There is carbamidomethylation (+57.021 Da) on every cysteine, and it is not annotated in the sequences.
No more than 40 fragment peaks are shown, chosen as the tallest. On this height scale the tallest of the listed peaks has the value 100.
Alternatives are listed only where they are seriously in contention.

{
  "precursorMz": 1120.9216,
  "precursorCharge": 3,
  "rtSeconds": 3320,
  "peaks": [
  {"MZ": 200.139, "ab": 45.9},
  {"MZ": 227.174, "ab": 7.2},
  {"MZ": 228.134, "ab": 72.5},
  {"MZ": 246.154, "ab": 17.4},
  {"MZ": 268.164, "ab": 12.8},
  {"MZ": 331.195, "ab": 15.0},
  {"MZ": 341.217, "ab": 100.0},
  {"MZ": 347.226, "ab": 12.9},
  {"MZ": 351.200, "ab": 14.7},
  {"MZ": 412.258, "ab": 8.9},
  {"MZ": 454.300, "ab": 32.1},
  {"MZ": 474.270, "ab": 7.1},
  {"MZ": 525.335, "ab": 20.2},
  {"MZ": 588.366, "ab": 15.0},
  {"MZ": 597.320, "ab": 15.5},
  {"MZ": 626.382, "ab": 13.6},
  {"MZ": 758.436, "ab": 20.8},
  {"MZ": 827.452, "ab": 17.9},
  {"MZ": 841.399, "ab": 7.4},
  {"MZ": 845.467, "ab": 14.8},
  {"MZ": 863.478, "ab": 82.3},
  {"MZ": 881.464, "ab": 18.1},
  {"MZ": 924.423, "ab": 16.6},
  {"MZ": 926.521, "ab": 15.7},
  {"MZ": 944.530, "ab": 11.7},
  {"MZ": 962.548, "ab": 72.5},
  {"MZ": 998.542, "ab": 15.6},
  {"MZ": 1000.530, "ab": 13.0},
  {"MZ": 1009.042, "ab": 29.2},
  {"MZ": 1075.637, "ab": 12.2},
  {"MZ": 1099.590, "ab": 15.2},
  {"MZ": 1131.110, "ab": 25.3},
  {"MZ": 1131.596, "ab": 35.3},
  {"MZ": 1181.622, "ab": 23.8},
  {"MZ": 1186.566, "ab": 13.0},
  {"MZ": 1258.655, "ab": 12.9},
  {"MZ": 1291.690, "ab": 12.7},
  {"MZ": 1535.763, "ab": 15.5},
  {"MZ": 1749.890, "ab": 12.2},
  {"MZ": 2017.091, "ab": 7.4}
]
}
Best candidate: NILIATGSEVTPFPGITIDEDTIVSSTGALSLK via the M+1 peak
Match probability: 90%
PTMs: none | Chemical formula: C149H247N35O52 | Monoisotopic mass: 3358.7759 Da | Share of listed intensity explained: 80% | Protein match: Dihydrolipoyl dehydrogenase, mitochondrial (DLD, P09622) | Taxon: Homo sapiens | Observed mass: 3359.743 Da (M+1 peak)
Matched peaks: 347.23 [y3] | 588.37 [y6] | 863.48 [y9] | 962.55 [y10] | 1075.64 [y11] | 1291.69 [y13] | 1535.76 [y15] | 1749.89 [y17] | 2017.09 [y20] | 1009.04 [y20^2] | 1131.11 [y22^2] | 1181.62 [y23^2] | 228.13 [b2] | 341.22 [b3] | 454.30 [b4] | 525.34 [b5] | 626.38 [b6] | 998.54 [b10] | 1099.59 [b11] | 758.44 [y8-H2O] | 845.47 [y9-H2O] | 944.53 [y10-H2O] | 1000.53 [y20-NH3^2] | 881.46 [b9-H2O] | 200.14 [a2] | 227.17 [internal IL] | 268.16 [internal PGI] | 597.32 [internal PGITID]

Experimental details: Organism: Homo sapiens. Peptides were produced with trypsin as the protease. How were the ions fragmented? By HCD.